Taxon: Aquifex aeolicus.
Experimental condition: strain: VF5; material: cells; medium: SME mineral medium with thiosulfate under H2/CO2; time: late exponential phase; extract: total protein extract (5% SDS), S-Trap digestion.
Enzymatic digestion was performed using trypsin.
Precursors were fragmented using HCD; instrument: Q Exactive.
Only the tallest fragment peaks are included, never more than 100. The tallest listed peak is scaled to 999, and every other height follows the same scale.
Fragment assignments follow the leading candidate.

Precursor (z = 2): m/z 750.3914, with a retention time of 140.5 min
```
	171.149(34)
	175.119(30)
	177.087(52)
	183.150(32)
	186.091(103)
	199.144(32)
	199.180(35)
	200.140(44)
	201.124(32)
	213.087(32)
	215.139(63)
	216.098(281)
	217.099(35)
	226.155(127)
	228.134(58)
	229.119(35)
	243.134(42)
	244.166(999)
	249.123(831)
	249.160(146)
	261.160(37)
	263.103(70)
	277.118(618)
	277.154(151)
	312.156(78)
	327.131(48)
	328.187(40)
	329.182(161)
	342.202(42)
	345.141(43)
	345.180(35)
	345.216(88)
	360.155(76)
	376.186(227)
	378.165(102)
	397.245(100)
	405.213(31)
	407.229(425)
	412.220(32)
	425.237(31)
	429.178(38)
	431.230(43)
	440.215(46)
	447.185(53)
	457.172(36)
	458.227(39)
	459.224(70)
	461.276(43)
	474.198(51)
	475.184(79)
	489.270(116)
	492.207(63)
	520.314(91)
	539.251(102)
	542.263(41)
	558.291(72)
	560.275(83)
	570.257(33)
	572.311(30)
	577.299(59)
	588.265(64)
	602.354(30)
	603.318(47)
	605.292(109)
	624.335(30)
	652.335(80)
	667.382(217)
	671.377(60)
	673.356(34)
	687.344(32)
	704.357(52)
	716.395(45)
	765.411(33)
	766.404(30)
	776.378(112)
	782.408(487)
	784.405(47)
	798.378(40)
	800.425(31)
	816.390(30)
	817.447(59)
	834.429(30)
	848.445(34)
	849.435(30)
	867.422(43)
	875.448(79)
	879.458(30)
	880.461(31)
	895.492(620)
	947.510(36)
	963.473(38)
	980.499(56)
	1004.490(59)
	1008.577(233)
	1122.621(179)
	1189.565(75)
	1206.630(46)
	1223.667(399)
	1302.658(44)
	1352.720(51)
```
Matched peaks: 200.14 [int(NL-CO)], 201.12 [int(ID-CO)], 216.10 [int(TN)], 217.10 [int(TN) isotope], 226.16 [y2-H2O], 228.13 [int(NL)], 229.12 [int(ID)], 244.17 [y2], 249.12 [a2], 261.16 [int(FL)], 263.10 [int(DF)], 277.12 [b2], 327.13 [int(ETN-H2O)], 329.18 [int(TNL)], 342.20 [int(LID)], 345.14 [int(ETN)], 360.16 [b3-H2O], 376.19 [int(IDF)], 378.17 [b3], 407.23 [y3], 458.23 [int(ETNL)], 474.20 [b4-H2O], 475.18 [b4-NH3], 489.27 [int(LIDF)], 492.21 [b4], 520.31 [y4], 539.25 [int(DFLY)], 577.30 [a5], 588.27 [b5-NH3], 605.29 [b5], 667.38 [y5], 782.41 [y6], 895.49 [y7], 1008.58 [y8], 1122.62 [y9], 1206.63 [y10-NH3], 1223.67 [y10], 1352.72 [y11]
Likeliest peptide: FETNLIDFLYPK [99%]
Mods: none
Theoretical neutral mass: 1498.7708 Da
Precursor mass error: -1.7 ppm
Matched intensity: 70%
Backbone bonds with an ion: 10 of 11
Protein's organism: Aquifex aeolicus
Precursor neutral mass: 1498.768 Da
Order taken from the database: P11-K12
Probable second peptide in the scan: LYLPVDFVIGQEVSENTPTK, 3+, precursor 750.40. Ions: 277.15 [b2], 345.22 [y3], 776.38 [y7], 875.45 [y8], 1004.49 [y9], 1189.57 [y11], 1302.66 [y12]